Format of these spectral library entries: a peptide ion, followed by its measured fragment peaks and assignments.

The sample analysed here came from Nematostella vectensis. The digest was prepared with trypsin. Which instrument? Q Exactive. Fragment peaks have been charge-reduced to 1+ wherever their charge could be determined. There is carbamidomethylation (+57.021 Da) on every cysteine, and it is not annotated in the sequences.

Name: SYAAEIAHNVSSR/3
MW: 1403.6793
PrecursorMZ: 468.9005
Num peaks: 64
102.055 4 E immonium
104.053 3
105.066 4
110.071 11 H immonium
115.087 7 internal AA-28
120.081 4
129.103 10
130.086 5
136.076 29 Y immonium
143.081 15 internal AA
147.113 6
159.092 3
159.113 12 internal VS-28
160.075 3
169.097 1 internal VS-18
173.092 3 internal AE-28
175.119 6 y1
178.086 9
185.164 1
187.087 3
187.107 8 internal VS
187.144 5
201.088 6 internal AE
207.112 2
209.103 3 internal AH
215.139 4
218.149 4
223.108 100 a2
235.118 4
251.103 24 b2
268.165 5
272.124 15 internal AAE
314.172 1 internal AEI
322.140 3 b3
349.183 5 y3
357.210 1
385.206 4 internal AAEI
397.226 3
452.228 10
460.739 3
489.247 1
497.755 5 y9-18^2
498.254 5 y9-18^2 isotope
551.316 2
562.293 19 y5
565.309 7
594.323 2
652.340 30
658.351 1
680.359 3
699.352 44 y6
706.349 1
725.335 4
751.410 11
752.401 1
759.396 1
770.389 45 y7
838.439 16
883.472 18 y8
894.494 13
937.498 8
1012.512 11 y9
1083.554 18 y10
1154.589 39 y11
Confidence: 99%

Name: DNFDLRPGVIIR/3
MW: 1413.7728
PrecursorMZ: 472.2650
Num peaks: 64
102.055 3
110.071 6
112.087 2 R-17 immonium
115.087 3
120.081 24 F immonium
129.102 8
130.065 2
130.086 3
136.076 7
143.045 3
147.113 4
155.081 2 internal PG
158.092 2 y1-17
159.092 6
170.057 2
175.119 13 y1
185.056 10
185.165 2
195.040 6
197.128 4
199.181 2
201.123 3
202.082 4 a2
212.066 5 b2-18
213.050 7 b2-17
215.139 3
219.149 4
230.077 12 b2
237.135 2
244.165 2
247.144 2
253.129 3
253.166 6
260.196 2
270.193 3 y2-18
271.172 3
288.203 2 y2
314.113 4
332.124 7
342.109 2
397.167 2
401.286 4 y3
423.253 2
498.339 2
532.286 2 internal FDLR
557.376 3 y5
570.329 2
627.384 2
636.408 2
654.429 20 y6
655.446 3
698.420 6
749.503 2
793.506 2 y7-17
796.398 5
810.530 11 y7
923.614 100 y8
943.478 2
950.429 2
1038.641 36 y9
1185.709 33 y10
1265.696 3
1282.729 7 y11-17
1292.710 5
Confidence: 99%